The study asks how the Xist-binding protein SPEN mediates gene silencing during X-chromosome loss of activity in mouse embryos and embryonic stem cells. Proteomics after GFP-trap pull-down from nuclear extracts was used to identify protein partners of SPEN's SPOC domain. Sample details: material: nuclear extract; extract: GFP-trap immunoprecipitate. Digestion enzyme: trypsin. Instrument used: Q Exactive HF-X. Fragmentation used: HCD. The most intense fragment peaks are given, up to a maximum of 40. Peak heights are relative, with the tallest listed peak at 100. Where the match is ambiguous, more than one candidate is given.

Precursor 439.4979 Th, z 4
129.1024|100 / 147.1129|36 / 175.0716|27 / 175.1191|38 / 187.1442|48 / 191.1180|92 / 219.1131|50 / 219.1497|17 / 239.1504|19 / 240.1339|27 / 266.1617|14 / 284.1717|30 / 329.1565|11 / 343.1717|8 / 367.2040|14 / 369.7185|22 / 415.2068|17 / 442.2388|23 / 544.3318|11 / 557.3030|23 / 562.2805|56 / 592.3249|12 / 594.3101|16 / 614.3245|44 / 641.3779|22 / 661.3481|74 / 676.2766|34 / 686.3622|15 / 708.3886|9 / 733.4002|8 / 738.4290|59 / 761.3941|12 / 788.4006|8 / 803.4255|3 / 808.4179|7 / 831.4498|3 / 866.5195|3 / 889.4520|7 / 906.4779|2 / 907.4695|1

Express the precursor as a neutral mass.
First m/z − 1.00728, then × 4: 1753.962 Da.

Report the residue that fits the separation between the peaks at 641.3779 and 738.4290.
The two peaks differ by 97.0511; this matches proline (P), residue mass 97.0528.

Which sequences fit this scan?
TIRADGFQKPPHFIK, 0.99

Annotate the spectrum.
y1 147.1129 | y5 641.3779 | y6 738.4290 | y6(2+) 369.7185 | y7 866.5195 | b5 557.3030 | b6 614.3245 | b7 761.3941 | b8 889.4520 | y1-H2O 129.1024 | a2 187.1442 | a7 733.4002 | int. RAD 343.1717 | int. PPHFI 592.3249

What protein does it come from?
BCLAF1 and THRAP3 family member 3 (Bclaf3, A2AG58), residues 608 to 622.